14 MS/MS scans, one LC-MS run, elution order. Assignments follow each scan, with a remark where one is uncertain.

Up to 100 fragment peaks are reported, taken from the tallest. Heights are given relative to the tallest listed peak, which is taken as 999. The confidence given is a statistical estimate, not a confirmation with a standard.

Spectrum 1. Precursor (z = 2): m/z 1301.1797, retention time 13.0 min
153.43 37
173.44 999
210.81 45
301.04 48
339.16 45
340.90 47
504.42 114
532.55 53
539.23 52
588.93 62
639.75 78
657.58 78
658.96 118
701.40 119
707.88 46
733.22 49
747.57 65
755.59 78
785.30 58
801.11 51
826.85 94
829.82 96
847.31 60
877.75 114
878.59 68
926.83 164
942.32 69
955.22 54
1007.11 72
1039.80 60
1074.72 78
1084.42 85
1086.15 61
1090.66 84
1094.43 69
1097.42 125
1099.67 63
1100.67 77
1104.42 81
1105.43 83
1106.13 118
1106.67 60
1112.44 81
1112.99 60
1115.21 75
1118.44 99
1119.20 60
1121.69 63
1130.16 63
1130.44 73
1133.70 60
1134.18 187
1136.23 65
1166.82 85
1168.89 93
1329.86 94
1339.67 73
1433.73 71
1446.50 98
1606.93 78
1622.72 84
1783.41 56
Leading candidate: no reliable match
Neutral mass: 2600.345 Da

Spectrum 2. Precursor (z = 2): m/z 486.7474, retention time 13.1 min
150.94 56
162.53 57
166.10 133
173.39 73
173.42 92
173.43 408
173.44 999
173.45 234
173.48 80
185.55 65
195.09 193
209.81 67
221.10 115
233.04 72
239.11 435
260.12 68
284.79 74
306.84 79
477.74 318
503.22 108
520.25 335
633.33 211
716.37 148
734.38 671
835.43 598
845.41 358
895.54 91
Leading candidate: no reliable match
Neutral mass: 971.480 Da

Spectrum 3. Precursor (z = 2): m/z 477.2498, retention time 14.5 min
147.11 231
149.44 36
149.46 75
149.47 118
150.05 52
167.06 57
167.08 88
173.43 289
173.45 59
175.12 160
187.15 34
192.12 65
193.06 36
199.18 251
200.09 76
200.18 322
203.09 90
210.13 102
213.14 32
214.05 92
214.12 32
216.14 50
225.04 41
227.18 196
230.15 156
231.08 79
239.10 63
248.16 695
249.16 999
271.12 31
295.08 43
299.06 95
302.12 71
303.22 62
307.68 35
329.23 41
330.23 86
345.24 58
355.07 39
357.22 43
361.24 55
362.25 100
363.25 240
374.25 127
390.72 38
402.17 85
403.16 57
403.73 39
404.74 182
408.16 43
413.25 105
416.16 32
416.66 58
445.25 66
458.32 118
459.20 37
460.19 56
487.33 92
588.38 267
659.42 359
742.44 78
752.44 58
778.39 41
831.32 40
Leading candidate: M(ox)M(ox)ATIAKR
Confidence: 0.99
Could also be: none found
PTMs: oxidation on M1 and oxidation on M2
Neutral mass: 952.485 Da
Fragment annotation: [(175.12, "y1"), (231.08, "b2-CH4SO"), (295.08, "b2"), (302.12, "b3-CH4SO"), (303.22, "y2"), (357.22, "y3-NH3"), (374.25, "y3"), (403.16, "b4-CH4SO"), (403.73, "y7²⁺"), (445.25, "parent-CH4SO²⁺"), (487.33, "y4"), (588.38, "y5"), (659.42, "y6")]

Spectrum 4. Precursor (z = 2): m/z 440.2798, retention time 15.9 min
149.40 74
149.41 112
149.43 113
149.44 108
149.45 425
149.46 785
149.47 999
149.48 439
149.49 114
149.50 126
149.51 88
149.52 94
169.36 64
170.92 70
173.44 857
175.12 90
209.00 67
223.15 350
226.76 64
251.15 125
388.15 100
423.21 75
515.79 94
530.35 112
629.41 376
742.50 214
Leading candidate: HLVNKLR
Confidence: 0.80
Could also be: another sequence or form - 0.20
Neutral mass: 878.545 Da
Fragment annotation: [(175.12, "y1"), (223.15, "a2"), (251.15, "b2"), (530.35, "y4"), (629.41, "y5"), (742.50, "y6")]

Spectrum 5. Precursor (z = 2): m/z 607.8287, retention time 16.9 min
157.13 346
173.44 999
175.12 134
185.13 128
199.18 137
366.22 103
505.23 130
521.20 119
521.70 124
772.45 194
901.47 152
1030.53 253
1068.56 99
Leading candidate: AIEEAARQAGAK
Confidence: 0.90
Could also be: none found
PTMs: none
Neutral mass: 1213.643 Da
Fragment annotation: [(157.13, "a2"), (185.13, "b2"), (772.45, "y8"), (901.47, "y9"), (1030.53, "y10"), (1068.56, "b11")]

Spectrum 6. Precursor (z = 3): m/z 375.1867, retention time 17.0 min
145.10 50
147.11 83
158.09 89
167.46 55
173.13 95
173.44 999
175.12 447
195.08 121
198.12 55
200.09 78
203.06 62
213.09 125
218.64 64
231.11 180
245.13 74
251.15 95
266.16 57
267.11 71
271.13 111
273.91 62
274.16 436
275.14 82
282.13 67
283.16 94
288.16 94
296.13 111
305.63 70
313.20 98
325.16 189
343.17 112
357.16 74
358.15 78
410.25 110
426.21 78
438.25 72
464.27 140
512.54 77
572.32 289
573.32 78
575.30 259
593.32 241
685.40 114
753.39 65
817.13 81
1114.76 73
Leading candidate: no confident match
Neutral mass: 1122.538 Da

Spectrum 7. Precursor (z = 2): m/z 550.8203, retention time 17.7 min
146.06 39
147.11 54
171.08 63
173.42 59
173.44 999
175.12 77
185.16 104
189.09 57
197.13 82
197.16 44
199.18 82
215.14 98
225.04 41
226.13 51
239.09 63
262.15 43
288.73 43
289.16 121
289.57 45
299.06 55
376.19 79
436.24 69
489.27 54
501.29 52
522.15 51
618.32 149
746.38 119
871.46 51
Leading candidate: unknown
Neutral mass: 1099.626 Da

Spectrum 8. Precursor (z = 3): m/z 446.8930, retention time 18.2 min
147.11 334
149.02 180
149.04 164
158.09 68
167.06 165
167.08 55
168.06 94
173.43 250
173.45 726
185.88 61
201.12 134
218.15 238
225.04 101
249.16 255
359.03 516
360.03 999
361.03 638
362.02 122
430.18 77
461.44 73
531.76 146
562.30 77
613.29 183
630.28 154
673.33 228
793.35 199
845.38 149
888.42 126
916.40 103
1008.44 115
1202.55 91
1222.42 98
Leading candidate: no peptide assigned
Neutral mass: 1337.657 Da

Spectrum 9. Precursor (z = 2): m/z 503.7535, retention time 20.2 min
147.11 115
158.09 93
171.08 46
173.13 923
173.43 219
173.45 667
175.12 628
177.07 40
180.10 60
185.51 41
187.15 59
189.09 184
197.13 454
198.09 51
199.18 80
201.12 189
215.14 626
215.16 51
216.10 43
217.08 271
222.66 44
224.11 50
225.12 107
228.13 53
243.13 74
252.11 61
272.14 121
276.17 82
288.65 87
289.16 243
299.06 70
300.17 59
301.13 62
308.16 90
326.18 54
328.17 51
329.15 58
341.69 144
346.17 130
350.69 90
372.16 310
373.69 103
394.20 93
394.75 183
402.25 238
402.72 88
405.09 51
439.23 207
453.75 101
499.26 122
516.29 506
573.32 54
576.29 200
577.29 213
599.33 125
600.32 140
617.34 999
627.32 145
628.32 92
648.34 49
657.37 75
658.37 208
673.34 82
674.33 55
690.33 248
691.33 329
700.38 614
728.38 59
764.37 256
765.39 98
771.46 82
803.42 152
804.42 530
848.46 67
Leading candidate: EIM(ox)TNLNR
Confidence: 0.99
Could also be: none found
PTMs: oxidation on M3
Neutral mass: 1005.492 Da
Fragment annotation: [(158.09, "y1-NH3"), (175.12, "y1"), (215.14, "a2"), (225.12, "b2-H2O"), (243.13, "b2"), (272.14, "y2-NH3"), (289.16, "y2"), (300.17, "y5-H2O²⁺"), (372.16, "b3-H2O"), (373.69, "y6-H2O²⁺"), (402.25, "y3"), (439.23, "y7²⁺"), (499.26, "y4-NH3"), (516.29, "y4"), (599.33, "y5-H2O"), (617.34, "y5"), (700.38, "y6-CH4SO"), (764.37, "y6")]
Likely interfering peptide: SIINHYTR, charge 2, m/z 502.27; its peaks: b2 201.12, y2 276.17, y4 576.29, y5 690.33, b6 728.38, y6 803.42

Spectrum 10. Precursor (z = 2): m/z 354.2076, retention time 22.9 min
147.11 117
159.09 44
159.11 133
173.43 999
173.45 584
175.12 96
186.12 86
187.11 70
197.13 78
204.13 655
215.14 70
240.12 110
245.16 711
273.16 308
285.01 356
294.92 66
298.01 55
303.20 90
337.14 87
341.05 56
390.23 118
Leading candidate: not identified
Neutral mass: 706.401 Da

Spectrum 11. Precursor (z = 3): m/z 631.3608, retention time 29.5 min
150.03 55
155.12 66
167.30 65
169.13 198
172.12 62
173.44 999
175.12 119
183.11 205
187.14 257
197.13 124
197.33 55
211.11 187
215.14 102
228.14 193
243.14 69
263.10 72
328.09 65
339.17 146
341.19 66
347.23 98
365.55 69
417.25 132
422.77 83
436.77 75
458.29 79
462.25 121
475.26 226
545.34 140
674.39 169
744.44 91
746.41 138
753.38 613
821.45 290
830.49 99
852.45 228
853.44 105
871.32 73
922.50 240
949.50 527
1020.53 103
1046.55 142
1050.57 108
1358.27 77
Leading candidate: M(ox)KKIELLAPVGSFDSLK
Confidence: 0.80
Could also be: another sequence or form - 0.20
Neutral mass: 1891.061 Da
Fragment annotation: [(347.23, "y3"), (436.77, "b7²⁺"), (462.25, "y4"), (475.26, "y9²⁺"), (753.38, "y7"), (852.45, "y8"), (949.50, "y9"), (1020.53, "y10")]

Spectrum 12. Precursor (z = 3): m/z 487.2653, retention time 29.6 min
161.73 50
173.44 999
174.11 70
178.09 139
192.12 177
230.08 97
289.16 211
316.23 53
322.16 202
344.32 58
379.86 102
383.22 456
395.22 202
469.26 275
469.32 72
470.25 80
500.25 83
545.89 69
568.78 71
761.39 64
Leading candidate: no confident match
Neutral mass: 1458.774 Da

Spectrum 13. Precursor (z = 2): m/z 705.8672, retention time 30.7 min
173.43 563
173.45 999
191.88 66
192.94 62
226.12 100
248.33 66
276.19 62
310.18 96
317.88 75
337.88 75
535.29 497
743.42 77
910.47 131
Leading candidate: GGSSLVFEVPQYK
Confidence: 0.90
Could also be: none found
PTMs: none
Neutral mass: 1409.720 Da
Fragment annotation: [(310.18, "y2"), (535.29, "y4"), (910.47, "y7")]

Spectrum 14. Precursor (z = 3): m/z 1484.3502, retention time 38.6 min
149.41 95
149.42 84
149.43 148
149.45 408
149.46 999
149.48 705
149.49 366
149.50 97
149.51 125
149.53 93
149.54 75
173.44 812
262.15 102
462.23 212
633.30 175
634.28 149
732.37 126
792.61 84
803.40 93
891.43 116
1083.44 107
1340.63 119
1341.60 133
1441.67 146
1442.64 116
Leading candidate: unknown
Neutral mass: 4450.029 Da

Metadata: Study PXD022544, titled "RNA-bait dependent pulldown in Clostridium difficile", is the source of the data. The sample comes from Clostridioides difficile 630. Conditions of this sample: strain: 630; material: cell lysate; extract: RNA-bait pull-down eluate (streptavidin beads). Digestion: trypsin. The measurements used Orbitrap Fusion as the mass spectrometer and HCD for fragmentation.